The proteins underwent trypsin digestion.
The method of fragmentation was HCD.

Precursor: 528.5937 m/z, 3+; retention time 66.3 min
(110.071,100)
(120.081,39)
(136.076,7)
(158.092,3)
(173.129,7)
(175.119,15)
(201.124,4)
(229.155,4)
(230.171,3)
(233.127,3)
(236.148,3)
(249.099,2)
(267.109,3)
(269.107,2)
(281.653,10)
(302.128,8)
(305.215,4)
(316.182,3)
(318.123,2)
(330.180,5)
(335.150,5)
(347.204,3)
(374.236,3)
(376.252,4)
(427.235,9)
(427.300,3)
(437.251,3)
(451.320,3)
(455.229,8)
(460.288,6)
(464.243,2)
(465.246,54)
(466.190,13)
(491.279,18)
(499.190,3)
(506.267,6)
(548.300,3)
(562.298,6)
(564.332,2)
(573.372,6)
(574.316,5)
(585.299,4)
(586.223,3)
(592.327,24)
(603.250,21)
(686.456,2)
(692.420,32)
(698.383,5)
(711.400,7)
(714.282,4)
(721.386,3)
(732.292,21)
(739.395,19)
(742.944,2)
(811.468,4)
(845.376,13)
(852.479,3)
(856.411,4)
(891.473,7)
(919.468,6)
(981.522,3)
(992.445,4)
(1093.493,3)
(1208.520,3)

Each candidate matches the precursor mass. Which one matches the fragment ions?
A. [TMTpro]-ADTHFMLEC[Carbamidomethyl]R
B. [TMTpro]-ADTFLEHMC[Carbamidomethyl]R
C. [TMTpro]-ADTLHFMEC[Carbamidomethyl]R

The answer is B.

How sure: high
Ion assignments:
- 110.071: immonium H
- 120.081: immonium F
- 592.327: b3
- 603.250: y4
- 732.292: y5
- 739.395: b4
- 491.279: b2
- 175.119: y1
- 466.190: y3
- 845.376: y6
- 302.128: y4^2+
- 711.400: a4
- 574.316: b3-H2O
- 335.150: y2
- 376.252: b1
- 714.282: y5-H2O
- 305.215: cleaved tag
- 992.445: y7
- 852.479: b5
- 1208.520: y9
- 158.092: y1-NH3
- 586.223: y4-NH3
- 721.386: b4-H2O
- 981.522: b6
- 1093.493: y8
- 267.109: EH internal
- 249.099: EH-H2O internal
- 269.107: HM internal
- 564.332: a3
- 318.123: y2-NH3